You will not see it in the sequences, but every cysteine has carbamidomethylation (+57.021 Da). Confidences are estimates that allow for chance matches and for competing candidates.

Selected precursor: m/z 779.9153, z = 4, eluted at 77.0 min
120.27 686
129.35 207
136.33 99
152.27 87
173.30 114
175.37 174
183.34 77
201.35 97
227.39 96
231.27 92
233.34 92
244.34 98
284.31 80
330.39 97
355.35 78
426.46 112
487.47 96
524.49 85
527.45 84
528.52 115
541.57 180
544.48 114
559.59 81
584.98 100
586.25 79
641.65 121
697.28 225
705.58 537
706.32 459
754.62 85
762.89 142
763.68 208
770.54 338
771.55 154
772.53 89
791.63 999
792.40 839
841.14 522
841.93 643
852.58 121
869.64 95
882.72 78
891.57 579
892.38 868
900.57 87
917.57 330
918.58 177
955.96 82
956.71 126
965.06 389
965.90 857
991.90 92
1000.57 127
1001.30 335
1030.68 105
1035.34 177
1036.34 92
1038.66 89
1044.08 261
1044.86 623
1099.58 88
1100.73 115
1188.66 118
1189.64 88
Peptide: KLNMGPEFLSAFTVGDQLLWGAAEPLRR [firm, 99%]
PTMs: none | Error: +1.4 ppm | Matched intensity: 48% | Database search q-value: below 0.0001 | Protein: Aspartate-semialdehyde dehydrogenase (asd, P0A9R0) | Location: 334-361 | Taxon: Escherichia coli | Precursor neutral mass: 3115.632 Da | Order not shown by the fragments: K1-M4, P6-E7, G15-D16, Q17-L18, L19-W20, G21-E24, P25-R27
Peak identities: 120.27 -> immonium F | 175.37 -> y1 | 244.34 -> b4++ | 426.46 -> y3-H2O | 487.47 -> b4 | 524.49 -> y4-NH3 | 527.45 -> b5-NH3 | 541.57 -> y4 | 544.48 -> b5 | 559.59 -> b10++ | 584.98 -> y10++ | 641.65 -> b6 or y11++ | 705.58 -> y12++ | 770.54 -> b7 | 771.55 -> b7 isotope | 791.63 -> y14++ | 841.14 -> y15++ | 869.64 -> y8 | 882.72 -> y16-H2O++ | 891.57 -> y16++ | 900.57 -> b8-NH3 | 917.57 -> b8 | 965.06 -> y17++ | 1000.57 -> y18++ | 1030.68 -> b9 | 1035.34 -> y19-H2O++ | 1038.66 -> y9-NH3 | 1044.08 -> y19++ | 1100.73 -> y20++ or b10-NH3 | 1188.66 -> b11 or b22++

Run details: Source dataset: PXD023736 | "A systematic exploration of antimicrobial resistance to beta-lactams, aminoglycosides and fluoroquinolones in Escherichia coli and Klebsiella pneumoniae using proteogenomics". Taxonomy: Escherichia coli. The sample: material: cell pellet; medium: Mueller-Hinton II broth; time: overnight culture. Proteolytic enzyme: trypsin. For these measurements the instrument was Orbitrap Fusion Lumos and fragmentation was done by HCD. MS2 resolution: low (0.5 m/z tolerance).